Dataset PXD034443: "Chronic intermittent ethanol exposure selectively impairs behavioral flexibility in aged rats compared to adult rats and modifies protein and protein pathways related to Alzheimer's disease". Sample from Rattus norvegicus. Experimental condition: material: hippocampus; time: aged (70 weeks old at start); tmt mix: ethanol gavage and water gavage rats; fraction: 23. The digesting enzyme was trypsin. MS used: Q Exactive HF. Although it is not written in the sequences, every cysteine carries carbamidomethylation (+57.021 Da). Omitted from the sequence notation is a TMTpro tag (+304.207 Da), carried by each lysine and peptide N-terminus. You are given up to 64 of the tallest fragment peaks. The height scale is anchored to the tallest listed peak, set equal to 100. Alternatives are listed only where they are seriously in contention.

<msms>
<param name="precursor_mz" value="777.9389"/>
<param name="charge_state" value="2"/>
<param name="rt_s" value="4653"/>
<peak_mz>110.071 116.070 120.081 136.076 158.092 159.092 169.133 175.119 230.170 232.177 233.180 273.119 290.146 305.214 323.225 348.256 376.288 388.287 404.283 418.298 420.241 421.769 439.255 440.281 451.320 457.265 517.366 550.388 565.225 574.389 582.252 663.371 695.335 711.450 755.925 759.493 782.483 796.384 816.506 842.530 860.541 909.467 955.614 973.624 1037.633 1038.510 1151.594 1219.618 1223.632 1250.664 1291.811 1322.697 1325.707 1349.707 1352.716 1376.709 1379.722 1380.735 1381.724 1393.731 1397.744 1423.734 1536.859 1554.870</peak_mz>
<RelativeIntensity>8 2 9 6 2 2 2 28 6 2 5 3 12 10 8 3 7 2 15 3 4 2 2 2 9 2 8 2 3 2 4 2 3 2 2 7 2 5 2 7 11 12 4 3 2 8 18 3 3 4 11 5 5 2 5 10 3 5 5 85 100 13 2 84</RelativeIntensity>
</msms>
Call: VIEITIYEDR
Confidence: 0.99
Modifications: only the fixed ones; Elemental formula: C64[13C]7H116N14[15N]2O22; Monoisotopic mass: 1553.8626 Da; Mass error: +0.4 ppm; Intensity explained: 43%; Bond coverage: 8 of 9; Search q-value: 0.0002; Organism: Rattus norvegicus; Neutral mass: 1553.863 Da
Fragment assignments:
| m/z | ion |
|---|---|
| 136.076 | Imm-Y |
| 158.092 | y1-NH3 |
| 175.119 | y1 |
| 273.119 | y2-NH3 |
| 290.146 | y2 |
| 305.214 | intact tag |
| 376.288 | a1 |
| 404.283 | b1 |
| 457.265 | internal IEIT |
| 517.366 | b2 |
| 565.225 | y4-NH3 |
| 582.252 | y4 |
| 695.335 | y5 |
| 759.493 | b4 |
| 796.384 | y6 |
| 842.530 | b5-H2O |
| 860.541 | b5 |
| 909.467 | y7 |
| 955.614 | b6-H2O |
| 973.624 | b6 |
| 1038.510 | y8 |
| 1151.594 | y9 |
| 1554.870 | parent |